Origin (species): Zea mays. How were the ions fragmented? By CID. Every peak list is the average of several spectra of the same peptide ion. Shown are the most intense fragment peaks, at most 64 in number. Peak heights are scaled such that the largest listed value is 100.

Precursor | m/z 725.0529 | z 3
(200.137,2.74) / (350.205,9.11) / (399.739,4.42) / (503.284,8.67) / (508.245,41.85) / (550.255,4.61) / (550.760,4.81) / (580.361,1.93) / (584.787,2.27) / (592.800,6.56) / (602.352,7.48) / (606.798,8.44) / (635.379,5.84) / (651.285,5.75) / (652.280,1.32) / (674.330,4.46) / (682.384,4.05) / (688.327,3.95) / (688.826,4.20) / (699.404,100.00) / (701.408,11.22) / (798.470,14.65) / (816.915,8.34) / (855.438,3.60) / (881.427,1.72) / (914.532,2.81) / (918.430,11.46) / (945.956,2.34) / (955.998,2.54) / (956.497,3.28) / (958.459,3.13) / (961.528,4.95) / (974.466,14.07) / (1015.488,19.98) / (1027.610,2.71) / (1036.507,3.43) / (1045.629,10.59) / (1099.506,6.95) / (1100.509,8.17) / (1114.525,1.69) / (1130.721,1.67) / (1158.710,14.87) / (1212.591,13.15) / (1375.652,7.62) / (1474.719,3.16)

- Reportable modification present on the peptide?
  The answer is no.

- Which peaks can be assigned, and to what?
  {"y_6 2+": 350.21, "y_7 2+": 399.74, "y_4": 503.28, "b_9 2+": 550.26, "b_9 2+ 13C": 550.76, "y_5": 602.35, "b_10 2+": 606.80, "y_6-NH3": 682.38, "b_11 2+": 688.33, "b_11 2+ 13C": 688.83, "y_6": 699.40, "y_7": 798.47, "b_7": 855.44, "y_16 2+": 956.00, "b_16 2+": 956.50, "y_8": 961.53, "b_9": 1099.51, "b_9 13C": 1100.51, "b_10": 1212.59, "b_11": 1375.65, "b_12": 1474.72}

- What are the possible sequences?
  VYLWHGVEDLYVPVQLSR (99%)

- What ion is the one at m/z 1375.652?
  What appears at m/z 1375.652 is b_11, namely the first 11 residues (VYLWHGVEDLY), charge 1+.